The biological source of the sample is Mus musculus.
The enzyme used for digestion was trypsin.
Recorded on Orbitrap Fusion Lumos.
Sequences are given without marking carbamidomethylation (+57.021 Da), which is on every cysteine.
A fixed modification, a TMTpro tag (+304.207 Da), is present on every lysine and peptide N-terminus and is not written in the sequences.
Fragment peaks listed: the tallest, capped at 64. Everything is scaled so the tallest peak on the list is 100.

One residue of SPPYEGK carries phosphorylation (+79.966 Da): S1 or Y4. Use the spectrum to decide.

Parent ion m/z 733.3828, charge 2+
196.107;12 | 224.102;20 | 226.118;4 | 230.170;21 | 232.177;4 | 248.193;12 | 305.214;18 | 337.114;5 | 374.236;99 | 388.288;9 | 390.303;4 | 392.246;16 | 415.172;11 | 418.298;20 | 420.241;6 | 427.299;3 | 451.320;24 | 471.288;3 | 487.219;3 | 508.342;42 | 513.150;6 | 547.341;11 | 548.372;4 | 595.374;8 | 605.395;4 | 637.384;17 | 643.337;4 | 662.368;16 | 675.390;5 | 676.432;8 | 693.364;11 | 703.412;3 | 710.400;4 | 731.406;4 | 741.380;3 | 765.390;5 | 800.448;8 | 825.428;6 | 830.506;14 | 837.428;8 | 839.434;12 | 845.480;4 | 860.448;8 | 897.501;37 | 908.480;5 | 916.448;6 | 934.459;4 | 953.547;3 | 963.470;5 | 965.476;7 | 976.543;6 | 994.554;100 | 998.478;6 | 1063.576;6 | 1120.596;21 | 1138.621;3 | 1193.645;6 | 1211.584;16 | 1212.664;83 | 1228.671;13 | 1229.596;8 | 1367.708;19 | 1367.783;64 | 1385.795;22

Answer: S1 (S[+79.9663]PPYEGK). What is seen for y4 at 800.448, y5 at 897.501 and y6 at 994.554 fits S1 and does not fit Y4.

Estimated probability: 99%
Peaks accounted for: y6 = 994.554; y2 = 508.342; y5 = 897.501; y1 = 451.320; whole tag = 305.214; y3 = 637.384; y4 = 800.448; b5-H3PO4 = 860.448; y6-H2O = 976.543; b4-H3PO4 = 731.406; internal-PPYE = 487.219; b2-H3PO4 = 471.288